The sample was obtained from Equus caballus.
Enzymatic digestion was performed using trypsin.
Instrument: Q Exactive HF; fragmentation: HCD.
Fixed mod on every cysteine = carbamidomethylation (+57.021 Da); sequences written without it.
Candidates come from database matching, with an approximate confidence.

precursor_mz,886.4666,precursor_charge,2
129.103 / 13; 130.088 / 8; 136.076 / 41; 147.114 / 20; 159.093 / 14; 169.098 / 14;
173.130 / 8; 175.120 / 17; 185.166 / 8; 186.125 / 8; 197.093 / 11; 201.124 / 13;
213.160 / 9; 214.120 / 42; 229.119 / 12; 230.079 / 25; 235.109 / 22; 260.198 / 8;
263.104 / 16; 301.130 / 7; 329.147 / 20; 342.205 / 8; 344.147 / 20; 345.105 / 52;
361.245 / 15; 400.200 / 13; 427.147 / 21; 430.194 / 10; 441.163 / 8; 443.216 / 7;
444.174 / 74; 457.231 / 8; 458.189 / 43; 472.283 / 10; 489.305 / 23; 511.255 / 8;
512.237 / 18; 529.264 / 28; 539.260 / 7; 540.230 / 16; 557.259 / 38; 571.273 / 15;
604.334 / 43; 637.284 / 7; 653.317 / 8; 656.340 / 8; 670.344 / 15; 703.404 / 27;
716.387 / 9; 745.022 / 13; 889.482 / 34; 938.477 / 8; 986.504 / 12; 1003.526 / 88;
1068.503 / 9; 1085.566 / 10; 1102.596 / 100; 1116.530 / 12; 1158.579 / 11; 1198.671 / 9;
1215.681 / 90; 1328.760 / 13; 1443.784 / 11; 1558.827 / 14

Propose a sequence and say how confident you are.
VNDDIIVNWVN[+0.9840]QTLK
Probability: 0.98
Next best: none found

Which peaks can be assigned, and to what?
147.114,y1
260.198,y2
361.245,y3
489.305,y4
604.334,y5
703.404,y6
889.482,y7
1003.526,y8
1102.596,y9
1215.681,y10
1328.760,y11
1443.784,y12
1558.827,y13
214.120,b2
329.147,b3
444.174,b4
557.259,b5
670.344,b6
129.103,y1-H2O
130.088,y1-NH3
472.283,y4-NH3
986.504,y8-NH3
1085.566,y9-NH3
197.093,b2-NH3
427.147,b4-NH3
540.230,b5-NH3
653.317,b6-NH3
186.125,a2
529.264,a5
185.166,int(IV-CO)
201.124,int(DI-CO)
213.160,int(IV)
229.119,int(DI)
230.079,int(ND)
301.130,int(NW)
342.205,int(DII)
344.147,int(DDI)
345.105,int(NDD)
400.200,int(VNW)
457.231,int(DDII)
458.189,int(NDDI)
159.093,imm W